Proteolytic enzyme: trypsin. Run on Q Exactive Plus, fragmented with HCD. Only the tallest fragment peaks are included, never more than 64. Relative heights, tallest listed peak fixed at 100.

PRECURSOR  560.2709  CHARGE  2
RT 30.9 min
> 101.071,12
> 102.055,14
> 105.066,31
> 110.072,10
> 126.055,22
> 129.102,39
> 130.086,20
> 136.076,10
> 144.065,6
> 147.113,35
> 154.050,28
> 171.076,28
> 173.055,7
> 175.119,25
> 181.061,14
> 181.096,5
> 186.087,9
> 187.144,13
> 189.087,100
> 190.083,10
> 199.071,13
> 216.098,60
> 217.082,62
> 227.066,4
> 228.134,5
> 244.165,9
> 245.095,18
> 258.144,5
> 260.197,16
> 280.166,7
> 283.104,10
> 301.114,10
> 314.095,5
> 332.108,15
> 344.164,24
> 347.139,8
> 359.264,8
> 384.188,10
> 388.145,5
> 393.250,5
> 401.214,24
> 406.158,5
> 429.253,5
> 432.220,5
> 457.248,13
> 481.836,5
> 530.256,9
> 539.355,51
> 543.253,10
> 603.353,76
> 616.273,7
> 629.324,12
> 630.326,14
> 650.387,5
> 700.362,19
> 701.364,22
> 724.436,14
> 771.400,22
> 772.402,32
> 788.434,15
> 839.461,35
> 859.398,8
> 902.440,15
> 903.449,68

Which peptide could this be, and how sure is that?
SEDGQPM[+15.9949]VLK (prob. 0.99)

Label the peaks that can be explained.
101.07: immonium Q | 102.06: immonium E | 129.10: y1-H2O | 130.09: y1-NH3 | 147.11: y1 | 189.09: a2 | 199.07: b2-H2O | 217.08: b2 | 260.20: y2 | 301.11: internal DGQ | 314.10: b3-H2O | 332.11: b3 | 344.16: internal PM[+15.9949]V | 359.26: y3 | 457.25: internal PM[+15.9949]VL | 539.36: y5-CH4SO | 603.35: y5 | 724.44: y7-CH4SO | 771.40: y7-NH3 | 788.43: y7 | 839.46: y8-CH4SO